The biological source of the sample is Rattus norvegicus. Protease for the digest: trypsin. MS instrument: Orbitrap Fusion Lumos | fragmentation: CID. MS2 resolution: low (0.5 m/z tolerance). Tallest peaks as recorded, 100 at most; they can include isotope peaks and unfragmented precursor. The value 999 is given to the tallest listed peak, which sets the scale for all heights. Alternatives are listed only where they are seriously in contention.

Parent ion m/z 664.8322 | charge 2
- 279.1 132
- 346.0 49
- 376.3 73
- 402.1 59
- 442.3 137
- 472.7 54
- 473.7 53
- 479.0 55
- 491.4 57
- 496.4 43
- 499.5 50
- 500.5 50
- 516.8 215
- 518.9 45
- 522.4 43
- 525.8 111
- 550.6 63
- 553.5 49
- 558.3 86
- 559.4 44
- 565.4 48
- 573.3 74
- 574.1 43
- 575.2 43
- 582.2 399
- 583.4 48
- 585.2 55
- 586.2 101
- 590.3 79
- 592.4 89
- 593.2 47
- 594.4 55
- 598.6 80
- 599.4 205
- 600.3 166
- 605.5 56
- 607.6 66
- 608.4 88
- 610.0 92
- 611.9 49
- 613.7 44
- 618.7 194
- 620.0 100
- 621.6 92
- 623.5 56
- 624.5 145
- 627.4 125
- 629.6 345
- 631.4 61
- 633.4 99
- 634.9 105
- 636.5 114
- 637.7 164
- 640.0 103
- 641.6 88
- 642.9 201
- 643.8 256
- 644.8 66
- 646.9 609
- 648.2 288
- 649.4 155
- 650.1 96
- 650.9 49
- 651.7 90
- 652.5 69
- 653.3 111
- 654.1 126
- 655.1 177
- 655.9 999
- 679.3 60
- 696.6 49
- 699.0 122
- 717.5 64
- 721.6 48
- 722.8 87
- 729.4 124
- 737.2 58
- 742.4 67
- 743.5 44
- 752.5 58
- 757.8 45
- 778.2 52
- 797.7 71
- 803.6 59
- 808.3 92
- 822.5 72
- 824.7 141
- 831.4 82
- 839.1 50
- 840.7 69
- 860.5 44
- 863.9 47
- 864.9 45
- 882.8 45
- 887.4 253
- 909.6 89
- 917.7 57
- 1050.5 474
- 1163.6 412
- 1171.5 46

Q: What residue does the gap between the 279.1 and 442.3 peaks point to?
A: Measured gap 163.2 versus residue mass 163.1: a match to tyrosine (Y).

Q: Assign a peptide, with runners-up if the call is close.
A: (+229.16)-ELQEGTYIM(+15.99)
Match probability: 98%

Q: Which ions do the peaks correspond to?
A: 279.1 is y2; 442.3 is y3; 887.4 is b6; 1050.5 is b7; 1163.6 is b8; 582.2 is b3-H2O or y5-H2O; 600.3 is y5 or b3; 729.4 is b4 or y6; 655.9 is prec-H2O++

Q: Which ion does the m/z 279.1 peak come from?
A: The identity of the m/z 279.1 peak is y2: the last 2 residues (IM), charge 1+.

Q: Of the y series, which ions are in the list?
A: y2 and y3.

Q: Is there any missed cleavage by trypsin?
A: Count: 0.

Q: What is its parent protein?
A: Purine nucleoside phosphorylase (Pnp, P85973), residues 186 to 194.